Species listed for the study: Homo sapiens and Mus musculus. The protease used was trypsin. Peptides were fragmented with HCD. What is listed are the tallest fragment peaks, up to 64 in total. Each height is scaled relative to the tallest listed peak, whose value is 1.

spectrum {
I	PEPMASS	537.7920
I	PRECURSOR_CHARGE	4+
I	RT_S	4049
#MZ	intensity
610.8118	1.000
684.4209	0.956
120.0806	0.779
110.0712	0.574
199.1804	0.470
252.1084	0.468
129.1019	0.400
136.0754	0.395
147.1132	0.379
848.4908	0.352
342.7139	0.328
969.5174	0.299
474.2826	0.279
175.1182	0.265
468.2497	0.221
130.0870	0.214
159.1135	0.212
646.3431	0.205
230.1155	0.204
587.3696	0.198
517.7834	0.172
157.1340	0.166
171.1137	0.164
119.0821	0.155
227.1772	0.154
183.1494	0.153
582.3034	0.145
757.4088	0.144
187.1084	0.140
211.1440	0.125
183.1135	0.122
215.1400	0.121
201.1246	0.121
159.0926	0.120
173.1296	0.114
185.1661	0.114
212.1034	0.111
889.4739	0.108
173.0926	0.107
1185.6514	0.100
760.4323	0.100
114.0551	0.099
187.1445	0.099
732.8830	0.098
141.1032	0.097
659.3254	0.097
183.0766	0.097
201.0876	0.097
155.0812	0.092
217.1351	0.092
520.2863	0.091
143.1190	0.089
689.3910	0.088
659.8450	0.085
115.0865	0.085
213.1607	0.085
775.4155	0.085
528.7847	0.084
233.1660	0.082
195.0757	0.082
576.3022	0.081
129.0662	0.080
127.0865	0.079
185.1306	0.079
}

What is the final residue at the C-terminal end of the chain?
That is arginine (R).

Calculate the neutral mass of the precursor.
Evaluating 4 × (m/z − 1.00728) gives 2147.139 Da.

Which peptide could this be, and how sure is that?
HNPSRPVFVEGPFPLWLR
Assignment confidence: 99%

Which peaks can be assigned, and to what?
175.1182 y1+; 474.2826 y3+; 587.3696 y4+; 684.4209 y5+; 342.7139 y5++; 252.1084 b2+; 468.2497 b8++; 517.7834 b9++; 582.3034 b10++; 610.8118 b11++; 659.3254 b12++; 732.8830 b13++; 127.0865 int GP-CO; 155.0812 int GP; 183.1494 int PL-CO; 211.1440 int PL; 212.1034 int NP; 110.0712 imm H; 120.0806 imm F; 159.0926 imm W

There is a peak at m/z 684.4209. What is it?
m/z 684.4209 = y5+; the last 5 residues (PLWLR), charge 1+.

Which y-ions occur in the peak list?
y1, y3, y4 and y5.

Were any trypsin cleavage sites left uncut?
It has none.

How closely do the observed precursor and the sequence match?
From the calculated m/z, 537.7930, an error of -1.8 ppm follows.